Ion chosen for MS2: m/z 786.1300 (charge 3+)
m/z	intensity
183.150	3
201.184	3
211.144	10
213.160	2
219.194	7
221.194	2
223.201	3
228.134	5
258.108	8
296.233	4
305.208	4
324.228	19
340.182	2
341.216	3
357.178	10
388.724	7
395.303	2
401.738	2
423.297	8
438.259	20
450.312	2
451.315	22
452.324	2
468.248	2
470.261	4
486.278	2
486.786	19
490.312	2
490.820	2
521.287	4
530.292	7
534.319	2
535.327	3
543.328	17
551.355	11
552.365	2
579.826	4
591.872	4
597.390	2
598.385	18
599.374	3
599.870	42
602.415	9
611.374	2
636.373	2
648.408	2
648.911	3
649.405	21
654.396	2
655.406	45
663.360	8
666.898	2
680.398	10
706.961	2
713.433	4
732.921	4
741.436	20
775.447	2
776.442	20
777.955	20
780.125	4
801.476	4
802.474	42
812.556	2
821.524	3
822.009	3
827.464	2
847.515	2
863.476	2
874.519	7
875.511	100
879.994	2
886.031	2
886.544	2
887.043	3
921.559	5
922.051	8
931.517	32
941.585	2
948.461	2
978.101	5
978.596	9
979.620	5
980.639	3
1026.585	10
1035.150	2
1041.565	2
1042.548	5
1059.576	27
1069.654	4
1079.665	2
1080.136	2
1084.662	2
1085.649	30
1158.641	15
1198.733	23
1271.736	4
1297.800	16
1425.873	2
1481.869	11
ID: [iTRAQ8plex]-SAAELVPIIVQEFGFK[iTRAQ8plex]
Certainty: near certain
Error: +0.8 ppm | Explained intensity: 64% | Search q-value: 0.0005 | Source protein: Crossover junction endonuclease MUS81-like HHH domain-containing protein (PTTT1_LOCUS7767, A0A8J9X1U3) | Position in protein: 99-114 | Protein's organism: Phaeodactylum tricornutum | Neutral mass: 2355.368 Da
Peak identities: int PI-28 183.150; int PI 211.144; int LV 213.160; int VQ 228.134; int QE 258.108; int PII 324.228; int IVQ 341.216; int VQE 357.178; y4(2+) 401.738; int LVPI 423.297; y1 451.315; int IVQE 470.261; y6-18(2+) 521.287; y6(2+) 530.292; b3 534.319; int PIIVQ 551.355; y7(2+) 579.826; y2 598.385; y8(2+) 636.373; y3 655.406; b4 663.360; int PIIVQE 680.398; y10-17(2+) 732.921; y10(2+) 741.436; b5 776.442; precursor-18(3+) 780.125; y4 802.474; y12(2+) 847.515; b6 875.511; y5 931.517; y6-18 1041.565; y6-17 1042.548; y6 1059.576; b8 1085.649; y7 1158.641; b9 1198.733; y8 1271.736; b10 1297.800; b11 1425.873; y10 1481.869

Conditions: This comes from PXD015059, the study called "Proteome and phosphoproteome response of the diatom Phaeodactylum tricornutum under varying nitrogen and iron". This one is from Phaeodactylum tricornutum. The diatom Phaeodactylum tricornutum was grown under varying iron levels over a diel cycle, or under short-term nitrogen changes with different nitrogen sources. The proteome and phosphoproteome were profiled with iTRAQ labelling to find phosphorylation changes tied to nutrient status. Protease: trypsin. Measurements were performed with LTQ Orbitrap Velos as the instrument.